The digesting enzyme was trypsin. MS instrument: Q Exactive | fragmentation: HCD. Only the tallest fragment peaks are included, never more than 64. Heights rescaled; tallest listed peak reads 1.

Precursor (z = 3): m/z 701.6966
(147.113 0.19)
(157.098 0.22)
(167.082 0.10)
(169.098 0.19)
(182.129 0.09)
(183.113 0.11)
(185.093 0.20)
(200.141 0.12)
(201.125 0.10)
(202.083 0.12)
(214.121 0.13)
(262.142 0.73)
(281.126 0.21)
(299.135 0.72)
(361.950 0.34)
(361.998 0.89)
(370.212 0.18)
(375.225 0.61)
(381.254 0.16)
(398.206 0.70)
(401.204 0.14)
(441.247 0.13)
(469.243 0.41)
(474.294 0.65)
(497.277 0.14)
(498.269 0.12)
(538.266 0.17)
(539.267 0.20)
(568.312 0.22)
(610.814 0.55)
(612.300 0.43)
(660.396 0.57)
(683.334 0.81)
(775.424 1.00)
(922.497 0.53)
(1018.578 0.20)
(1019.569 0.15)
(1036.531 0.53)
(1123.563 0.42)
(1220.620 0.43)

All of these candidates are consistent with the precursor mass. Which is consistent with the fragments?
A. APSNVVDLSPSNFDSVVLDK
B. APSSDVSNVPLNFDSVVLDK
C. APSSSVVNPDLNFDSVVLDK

Answer: A
b and y ions matched: 15 for A, 9 for B and 9 for C.

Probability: 0.99
Ions assigned:
| m/z | ion |
|---|---|
| 147.113 | y1 |
| 157.098 | internal PS-CO |
| 167.082 | internal PS-H2O |
| 169.098 | b2 |
| 183.113 | internal LS-H2O |
| 185.093 | internal PS |
| 201.125 | internal LS |
| 202.083 | internal SN |
| 214.121 | internal NV |
| 262.142 | y2 |
| 281.126 | internal PSN-H2O |
| 299.135 | internal PSN |
| 375.225 | y3 |
| 398.206 | internal PSNV |
| 401.204 | internal DSVV |
| 441.247 | a5 |
| 469.243 | b5 |
| 474.294 | y4 |
| 497.277 | internal PSNVV |
| 568.312 | b6 |
| 610.814 | y11(2+) |
| 612.300 | internal PSNVVD |
| 660.396 | y6 |
| 683.334 | b7 |
| 775.424 | y7 |
| 922.497 | y8 |
| 1036.531 | y9 |
| 1123.563 | y10 |
| 1220.620 | y11 |